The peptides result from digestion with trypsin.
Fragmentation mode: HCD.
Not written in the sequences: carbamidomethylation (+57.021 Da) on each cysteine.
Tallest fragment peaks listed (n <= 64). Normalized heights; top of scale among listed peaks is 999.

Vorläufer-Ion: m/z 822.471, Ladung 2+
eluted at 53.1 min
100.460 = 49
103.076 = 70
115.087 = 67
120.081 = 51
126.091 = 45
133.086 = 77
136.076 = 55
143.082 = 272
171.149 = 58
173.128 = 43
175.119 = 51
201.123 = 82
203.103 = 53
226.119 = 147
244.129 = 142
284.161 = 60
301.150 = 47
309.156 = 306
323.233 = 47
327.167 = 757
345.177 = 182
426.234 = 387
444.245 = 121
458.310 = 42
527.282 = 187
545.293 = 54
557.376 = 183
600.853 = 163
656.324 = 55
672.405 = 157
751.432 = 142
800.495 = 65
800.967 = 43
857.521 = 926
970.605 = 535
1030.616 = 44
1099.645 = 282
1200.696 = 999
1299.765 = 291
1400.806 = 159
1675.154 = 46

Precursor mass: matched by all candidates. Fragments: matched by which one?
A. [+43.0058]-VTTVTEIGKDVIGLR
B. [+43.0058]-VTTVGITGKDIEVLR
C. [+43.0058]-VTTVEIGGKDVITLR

Option A, [+43.0058]-VTTVTEIGKDVIGLR. The b and y ions that match come to 18 for A, 10 for B and 10 for C.

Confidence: 0.90
Peak annotations:
mz,ion
115.09,a(1)
143.08,b(1)
173.13,int. TV-CO
175.12,y(1)
201.12,int. TV
203.10,int. TT
226.12,b(2)-H2O
244.13,b(2)
301.15,int. GKD
327.17,b(3)-H2O
345.18,b(3)
426.23,b(4)-H2O
444.25,b(4)
458.31,y(4)
527.28,b(5)-H2O
545.29,b(5)
557.38,y(5)
600.85,y(11)(2+)
656.32,b(6)-H2O
672.41,y(6)
751.43,y(14)(2+)
800.50,y(7)
857.52,y(8)
970.61,y(9)
1099.65,y(10)
1200.70,y(11)
1299.77,y(12)
1400.81,y(13)